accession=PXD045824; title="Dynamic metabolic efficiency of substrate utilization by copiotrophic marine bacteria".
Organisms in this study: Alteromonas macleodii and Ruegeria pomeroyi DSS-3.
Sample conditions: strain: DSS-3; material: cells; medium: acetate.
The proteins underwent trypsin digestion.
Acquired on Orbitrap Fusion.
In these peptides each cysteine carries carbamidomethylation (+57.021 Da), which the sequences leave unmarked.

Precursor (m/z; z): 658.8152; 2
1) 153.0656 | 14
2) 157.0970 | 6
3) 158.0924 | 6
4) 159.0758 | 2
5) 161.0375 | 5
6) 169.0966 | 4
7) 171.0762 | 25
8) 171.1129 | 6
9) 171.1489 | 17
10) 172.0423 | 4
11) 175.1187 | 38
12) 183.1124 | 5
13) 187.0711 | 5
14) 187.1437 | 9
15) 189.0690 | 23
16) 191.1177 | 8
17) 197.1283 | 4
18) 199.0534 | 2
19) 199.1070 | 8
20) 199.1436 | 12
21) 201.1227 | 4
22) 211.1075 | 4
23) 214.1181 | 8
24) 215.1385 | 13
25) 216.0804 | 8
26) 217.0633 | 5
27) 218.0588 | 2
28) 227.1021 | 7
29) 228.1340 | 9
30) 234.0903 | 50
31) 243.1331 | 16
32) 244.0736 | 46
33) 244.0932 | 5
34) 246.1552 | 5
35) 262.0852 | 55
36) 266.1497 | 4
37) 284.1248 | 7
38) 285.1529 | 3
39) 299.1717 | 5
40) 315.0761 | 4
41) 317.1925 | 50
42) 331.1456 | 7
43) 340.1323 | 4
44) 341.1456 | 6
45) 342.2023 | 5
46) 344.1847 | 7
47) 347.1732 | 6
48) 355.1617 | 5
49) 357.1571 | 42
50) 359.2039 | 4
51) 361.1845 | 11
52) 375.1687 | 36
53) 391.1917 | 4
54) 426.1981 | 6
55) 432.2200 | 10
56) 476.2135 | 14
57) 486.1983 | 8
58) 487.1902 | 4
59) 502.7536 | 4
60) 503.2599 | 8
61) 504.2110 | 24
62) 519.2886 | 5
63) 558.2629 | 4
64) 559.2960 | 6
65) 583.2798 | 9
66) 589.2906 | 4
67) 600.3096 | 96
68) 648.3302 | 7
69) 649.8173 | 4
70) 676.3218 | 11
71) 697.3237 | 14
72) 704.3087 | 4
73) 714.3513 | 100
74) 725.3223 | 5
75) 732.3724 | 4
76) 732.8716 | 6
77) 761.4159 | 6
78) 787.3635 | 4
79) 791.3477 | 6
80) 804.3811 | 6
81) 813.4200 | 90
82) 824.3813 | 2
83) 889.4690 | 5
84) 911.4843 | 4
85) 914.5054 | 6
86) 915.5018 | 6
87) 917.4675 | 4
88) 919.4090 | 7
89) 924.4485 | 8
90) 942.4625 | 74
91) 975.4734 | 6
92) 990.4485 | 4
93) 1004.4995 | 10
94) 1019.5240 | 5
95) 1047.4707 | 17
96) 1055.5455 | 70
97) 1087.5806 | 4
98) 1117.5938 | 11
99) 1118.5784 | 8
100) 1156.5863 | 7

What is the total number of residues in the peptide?
12 residues long.

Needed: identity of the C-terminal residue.
Arginine (R).

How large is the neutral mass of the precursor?
The m/z less the proton mass (1.00728), all multiplied by 2, is 1315.616 Da.

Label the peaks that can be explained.
175.1187 → y1
246.1552 → y2
317.1925 → y3
432.2200 → y4
503.2599 → y5
600.3096 → y6
714.3513 → y7
813.4200 → y8
942.4625 → y9
1055.5455 → y10
1156.5863 → y11
262.0852 → b2
375.1687 → b3
504.2110 → b4
158.0924 → y1-17
583.2798 → y6-17
697.3237 → y7-17
924.4485 → y9-18
244.0736 → b2-18
357.1571 → b3-18
486.1983 → b4-18
234.0903 → a2
347.1732 → a3
476.2135 → a4
159.0758 → int AD-28
169.0966 → int PA
187.0711 → int AD
187.1437 → int TL-28
197.1283 → int TL-18
214.1181 → int VN
215.1385 → int TL
243.1331 → int LE
284.1248 → int PAD
342.2023 → int LEV
355.1617 → int PADA
426.1981 → int PADAA

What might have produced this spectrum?
CTLEVNPADAAR
Posterior probability: 0.99

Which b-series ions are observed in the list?
b2, b3 and b4.

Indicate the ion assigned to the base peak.
Peak m/z 714.3513 -> y7: the last 7 residues (NPADAAR), charge 1+.

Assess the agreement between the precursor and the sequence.
The deviation from the calculated m/z of 658.8168 is -2.4 ppm.